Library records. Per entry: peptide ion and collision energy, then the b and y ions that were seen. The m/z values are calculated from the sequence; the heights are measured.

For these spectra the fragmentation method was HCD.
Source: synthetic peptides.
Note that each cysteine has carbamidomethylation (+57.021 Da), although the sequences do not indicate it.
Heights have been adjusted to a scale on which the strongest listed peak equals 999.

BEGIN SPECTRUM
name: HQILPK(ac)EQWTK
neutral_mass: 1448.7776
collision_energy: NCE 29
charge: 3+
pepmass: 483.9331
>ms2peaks
147.113/240 (y1+)
248.160/150 (y2+)
266.125/430 (b2+)
379.209/999 (b3+)
434.240/190 (y3+)
479.753/809 (y7++)
492.293/929 (b4+)
562.298/130 (y4+)
589.346/30 (b5+)
691.341/490 (y5+)
759.451/30 (b6+)
861.446/220 (y6+)
888.494/40 (b7+)
958.499/480 (y7+)
END SPECTRUM

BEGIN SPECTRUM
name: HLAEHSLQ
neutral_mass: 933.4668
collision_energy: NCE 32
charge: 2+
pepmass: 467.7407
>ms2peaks
147.076/729 (y1+)
251.150/420 (b2+)
260.160/200 (y2+)
294.648/719 (b5++)
338.164/999 (b6++)
394.706/110 (b7++)
451.230/420 (b4+)
484.251/100 (y4+)
588.289/120 (b5+)
675.321/310 (b6+)
684.331/170 (y6+)
788.405/90 (b7+)
797.415/150 (y7+)
END SPECTRUM

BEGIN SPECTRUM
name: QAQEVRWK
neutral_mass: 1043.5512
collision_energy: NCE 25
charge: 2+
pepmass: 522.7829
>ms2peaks
147.113/636 (y1+)
200.103/415 (b2+)
328.162/104 (b3+)
333.192/182 (y2+)
423.235/246 (y6++)
449.730/363 (b7++)
457.204/130 (b4+)
458.754/234 (y7++)
489.293/415 (y3+)
556.273/130 (b5+)
588.362/506 (y4+)
712.374/65 (b6+)
717.404/454 (y5+)
845.463/999 (y6+)
898.453/246 (b7+)
916.500/221 (y7+)
END SPECTRUM

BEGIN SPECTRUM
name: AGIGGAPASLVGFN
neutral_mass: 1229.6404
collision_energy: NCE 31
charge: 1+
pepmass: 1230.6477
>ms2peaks
133.061/60 (y1+)
280.129/120 (y2+)
299.171/120 (b4+)
337.151/120 (y3+)
356.193/140 (b5+)
427.230/579 (b6+)
436.219/220 (y4+)
524.283/220 (b7+)
549.303/130 (y5+)
595.320/290 (b8+)
682.352/290 (b9+)
795.436/380 (b10+)
804.425/999 (y8+)
894.504/260 (b11+)
END SPECTRUM

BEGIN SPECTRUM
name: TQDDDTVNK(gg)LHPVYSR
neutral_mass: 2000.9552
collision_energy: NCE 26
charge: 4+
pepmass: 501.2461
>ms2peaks
230.114/120 (b2+)
262.151/10 (y2+)
311.171/160 (y5++)
345.140/20 (b3+)
379.701/50 (y6++)
409.891/70 (y9+++)
425.214/60 (y3+)
436.243/90 (y7++)
442.914/60 (y10+++)
460.167/20 (b4+)
476.597/60 (y11+++)
514.939/30 (y12+++)
524.283/20 (y4+)
553.281/40 (y13+++)
557.312/160 (y8++)
575.194/90 (b5+)
591.624/240 (y14+++)
614.333/999 (y9++)
621.336/230 (y5+)
634.310/40 (y15+++)
663.867/160 (y10++)
676.242/160 (b6+)
691.321/30 (b11++)
714.391/80 (y11++)
758.394/70 (y6+)
771.905/50 (y12++)
871.478/40 (y7+)
END SPECTRUM

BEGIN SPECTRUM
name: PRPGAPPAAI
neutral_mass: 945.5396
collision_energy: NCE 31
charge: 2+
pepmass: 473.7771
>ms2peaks
132.102/500 (y1+)
203.139/370 (y2+)
240.140/110 (b5++)
254.161/270 (b2+)
288.666/899 (b6++)
337.193/769 (b7++)
371.229/80 (y4+)
372.711/559 (b8++)
408.235/280 (b4+)
468.282/380 (y5+)
479.272/849 (b5+)
576.325/160 (b6+)
673.378/20 (b7+)
693.393/70 (y8+)
744.415/999 (b8+)
815.452/539 (b9+)
849.494/20 (y9+)
END SPECTRUM

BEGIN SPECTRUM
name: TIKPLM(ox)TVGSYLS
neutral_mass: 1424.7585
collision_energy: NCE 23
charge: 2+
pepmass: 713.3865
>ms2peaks
215.139/384 (b2+)
219.134/999 (y2+)
343.234/307 (b3+)
382.197/154 (y3+)
450.765/77 (b8++)
522.792/154 (b10++)
526.251/230 (y5+)
604.323/538 (b11++)
606.321/77 (y11++)
660.865/461 (b12++)
700.406/154 (b6+)
900.522/307 (b8+)
957.544/77 (b9+)
1044.576/384 (b10+)
1083.539/384 (y10+)
1207.639/692 (b11+)
1211.634/230 (y11+)
END SPECTRUM

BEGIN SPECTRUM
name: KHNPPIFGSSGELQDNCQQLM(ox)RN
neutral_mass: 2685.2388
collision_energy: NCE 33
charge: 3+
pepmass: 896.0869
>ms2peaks
133.061/70 (y1+)
266.161/430 (b2+)
287.658/30 (b5++)
289.162/919 (y2+)
344.200/30 (b6++)
380.204/999 (b3+)
417.735/40 (b7++)
436.197/979 (y3+)
446.245/50 (b8++)
477.257/100 (b4+)
483.218/40 (y7++)
489.761/100 (b9++)
533.277/70 (b10++)
549.281/749 (y4+)
561.788/170 (b11++)
626.309/699 (b12++)
677.340/559 (y5+)
682.852/240 (b13++)
687.394/360 (b6+)
746.881/100 (b14++)
804.394/90 (b15++)
805.398/380 (y6+)
834.462/250 (b7+)
861.416/80 (b16++)
891.484/150 (b8+)
941.431/70 (b17++)
965.429/210 (y7+)
978.516/140 (b9+)
1065.548/80 (b10+)
1069.490/40 (b19++)
1079.472/240 (y8+)
1122.569/170 (b11+)
1154.028/40 (y20++)
1194.499/340 (y9+)
1251.612/290 (b12+)
1322.558/140 (y10+)
1364.696/100 (b13+)
END SPECTRUM

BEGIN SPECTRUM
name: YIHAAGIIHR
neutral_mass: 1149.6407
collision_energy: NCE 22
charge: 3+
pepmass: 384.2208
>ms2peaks
156.593/50 (y2++)
175.119/80 (y1+)
213.135/170 (y3++)
269.677/20 (y4++)
277.155/70 (b2+)
298.187/50 (y5++)
312.178/350 (y2+)
333.706/40 (y6++)
369.224/120 (y7++)
414.214/80 (b3+)
425.262/330 (y3+)
437.754/999 (y8++)
485.251/20 (b4+)
494.296/70 (y9++)
538.346/10 (y4+)
556.288/20 (b5+)
595.367/60 (y5+)
613.309/140 (b6+)
666.405/90 (y6+)
726.393/100 (b7+)
737.442/60 (y7+)
END SPECTRUM

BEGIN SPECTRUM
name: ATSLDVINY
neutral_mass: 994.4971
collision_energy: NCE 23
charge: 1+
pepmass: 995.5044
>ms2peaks
296.124/80 (y2+)
373.208/30 (b4+)
409.208/90 (y3+)
488.235/240 (b5+)
508.277/80 (y4+)
587.304/999 (b6+)
623.304/70 (y5+)
700.388/859 (b7+)
736.388/40 (y6+)
814.430/450 (b8+)
823.420/40 (y7+)
END SPECTRUM

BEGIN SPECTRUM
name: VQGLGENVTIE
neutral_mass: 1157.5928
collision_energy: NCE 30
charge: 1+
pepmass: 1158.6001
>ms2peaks
228.134/515 (b2+)
261.145/78 (y2+)
285.156/999 (b3+)
362.192/156 (y3+)
398.240/343 (b4+)
455.261/109 (b5+)
461.261/62 (y4+)
584.304/406 (b6+)
698.347/780 (b7+)
797.415/905 (b8+)
898.463/265 (b9+)
931.473/109 (y9+)
1011.547/140 (b10+)
END SPECTRUM

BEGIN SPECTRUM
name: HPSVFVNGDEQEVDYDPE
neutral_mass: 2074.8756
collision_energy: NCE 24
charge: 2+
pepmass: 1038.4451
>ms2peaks
148.060/20 (y1+)
235.119/30 (b2+)
245.113/999 (y2+)
360.140/190 (y3+)
523.203/20 (y4+)
605.778/30 (b11++)
638.230/40 (y5+)
667.356/60 (b6+)
670.299/110 (b12++)
719.833/40 (b13++)
781.399/30 (b7+)
858.879/40 (b15++)
1210.549/30 (b11+)
1339.591/110 (b12+)
1438.660/80 (b13+)
1553.687/40 (b14+)
1716.750/40 (b15+)
1831.777/120 (b16+)
END SPECTRUM

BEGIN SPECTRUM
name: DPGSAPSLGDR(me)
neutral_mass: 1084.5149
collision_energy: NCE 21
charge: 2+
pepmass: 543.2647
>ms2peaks
189.135/40 (y1+)
213.087/70 (b2+)
270.108/70 (b3+)
329.680/50 (y6++)
357.140/180 (b4+)
361.183/50 (y3+)
365.198/30 (y7++)
428.178/420 (b5+)
437.225/30 (y9++)
485.751/170 (y10++)
561.299/20 (y5+)
658.352/999 (y6+)
725.346/10 (b8+)
729.389/280 (y7+)
816.421/90 (y8+)
873.442/110 (y9+)
897.395/20 (b10+)
END SPECTRUM